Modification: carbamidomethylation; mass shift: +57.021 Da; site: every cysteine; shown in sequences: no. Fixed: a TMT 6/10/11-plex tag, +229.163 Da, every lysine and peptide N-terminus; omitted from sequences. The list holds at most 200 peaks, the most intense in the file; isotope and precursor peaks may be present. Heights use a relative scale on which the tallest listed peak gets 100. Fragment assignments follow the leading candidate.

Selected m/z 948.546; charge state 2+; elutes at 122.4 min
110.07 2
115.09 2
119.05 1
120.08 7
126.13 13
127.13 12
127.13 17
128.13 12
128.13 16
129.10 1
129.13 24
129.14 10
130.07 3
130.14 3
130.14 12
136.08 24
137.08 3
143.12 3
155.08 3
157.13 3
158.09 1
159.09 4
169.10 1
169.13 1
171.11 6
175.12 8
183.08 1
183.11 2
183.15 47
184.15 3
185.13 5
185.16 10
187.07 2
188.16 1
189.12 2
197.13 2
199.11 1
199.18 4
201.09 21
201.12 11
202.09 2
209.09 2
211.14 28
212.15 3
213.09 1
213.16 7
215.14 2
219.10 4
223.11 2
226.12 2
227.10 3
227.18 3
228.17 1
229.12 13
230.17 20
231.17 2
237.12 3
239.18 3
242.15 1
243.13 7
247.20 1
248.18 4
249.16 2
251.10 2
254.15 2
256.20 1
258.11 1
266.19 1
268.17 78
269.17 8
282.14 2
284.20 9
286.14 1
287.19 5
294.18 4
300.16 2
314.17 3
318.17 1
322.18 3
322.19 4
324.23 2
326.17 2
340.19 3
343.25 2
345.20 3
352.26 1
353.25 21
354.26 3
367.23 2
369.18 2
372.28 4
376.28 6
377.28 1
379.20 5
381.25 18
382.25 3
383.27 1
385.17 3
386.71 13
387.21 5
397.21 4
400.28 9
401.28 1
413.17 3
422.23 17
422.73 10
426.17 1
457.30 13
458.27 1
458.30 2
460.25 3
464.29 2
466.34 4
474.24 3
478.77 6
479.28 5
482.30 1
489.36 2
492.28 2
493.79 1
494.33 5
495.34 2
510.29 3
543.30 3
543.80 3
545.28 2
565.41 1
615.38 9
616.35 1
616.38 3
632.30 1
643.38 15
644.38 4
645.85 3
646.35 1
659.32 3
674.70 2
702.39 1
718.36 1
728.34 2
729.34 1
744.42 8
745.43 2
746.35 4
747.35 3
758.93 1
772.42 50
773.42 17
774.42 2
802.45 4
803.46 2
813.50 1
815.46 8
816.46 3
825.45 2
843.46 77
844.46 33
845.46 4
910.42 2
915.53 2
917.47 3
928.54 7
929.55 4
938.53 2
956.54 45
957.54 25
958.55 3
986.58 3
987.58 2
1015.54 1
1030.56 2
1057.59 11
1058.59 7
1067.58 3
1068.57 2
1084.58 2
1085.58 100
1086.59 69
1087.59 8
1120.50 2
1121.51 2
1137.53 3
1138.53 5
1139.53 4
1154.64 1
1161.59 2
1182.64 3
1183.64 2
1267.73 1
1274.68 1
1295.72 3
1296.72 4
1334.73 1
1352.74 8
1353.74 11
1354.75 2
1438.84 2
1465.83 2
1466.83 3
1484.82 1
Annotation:
- 219.10: y2 +EA
- 318.17: y3 +V
- 287.19: b1 +G
- 400.28: b2 +L
- 457.30: b3 +G
- 643.38: b4 +W
- 772.42: b5 +E
- 843.46: b6 +A
- 956.54: b7 +L
- 1085.58: b8 +E
- 1182.64: b9 +P
- 1295.72: b10 +L
- 1352.74: b11 +G
- 1465.83: b12 +L
- 201.09: y2-H2O
- 300.16: y3-H2O
- 825.45: b6-H2O
- 938.53: b7-H2O
- 1067.58: b8-H2O
- 1334.73: b11-H2O
- 372.28: a2
- 615.38: a4
- 744.42: a5
- 815.46: a6
- 928.54: a7
- 1057.59: a8
- 1154.64: a9
- 1267.73: a10
- 268.17: internal PLG
- 284.20: internal LGL
- 314.17: internal EAL
- 322.18: internal LEP-H2O
- 340.19: internal LEP
- 381.25: internal PLGL
- 383.27: internal GLLV
- 397.21: internal EPLG
- 494.33: internal PLGLL
- 159.09: imm(W)
- 230.17: tag ion
- 126.13: reporter
- 127.13: reporter
- 127.13: reporter
- 128.13: reporter
- 128.13: reporter
- 129.13: reporter
- 129.14: reporter
- 130.14: reporter
- 130.14: reporter
- 202.09: y2-H2O 13C
- 231.17: tag ion 13C
- 269.17: internal PLG 13C
- 382.25: internal PLGL 13C
- 401.28: b2 13C
- 458.30: b3 13C
- 495.34: internal PLGLL 13C
- 616.38: a4 13C
- 644.38: b4 13C
- 745.43: a5 13C
- 773.42: b5 13C
- 774.42: b5 13C2
- 816.46: a6 13C
- 844.46: b6 13C
- 845.46: b6 13C2
- 929.55: a7 13C
- 957.54: b7 13C
- 958.55: b7 13C2
- 1058.59: a8 13C
- 1068.57: b8-H2O 13C
- 1086.59: b8 13C
- 1087.59: b8 13C2
- 1183.64: b9 13C
- 1296.72: b10 13C
- 1353.74: b11 13C
- 1354.75: b11 13C2
- 1466.83: b12 13C
Best candidate: GLGWEALEPLGLLVEA, fairly high
Chemical formula: C86[13C]4H143N18[15N]O25; Theoretical neutral mass: 1895.0607 Da; Explained intensity: 65%; Cleavages seen: 14 of 15; Protein: Translation factor SUA5 (Synpcc7942_2350, Q31KN9); Residues whose order the peaks leave open: E15-A16

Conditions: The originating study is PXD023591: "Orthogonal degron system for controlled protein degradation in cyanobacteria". The biological source of the sample is Synechococcus elongatus PCC 7942 = FACHB-805. The study installs and optimizes an orthogonal degron system for inducible, controlled protein degradation in the cyanobacterium Synechococcus elongatus PCC 7942. Proteome-wide effects were assessed by TMT-labelled quantitative proteomics comparing uninduced cultures with cultures induced for 2 h and 4 h, three replicates each, all multiplexed in one run. Proteins were proteolysed with trypsin.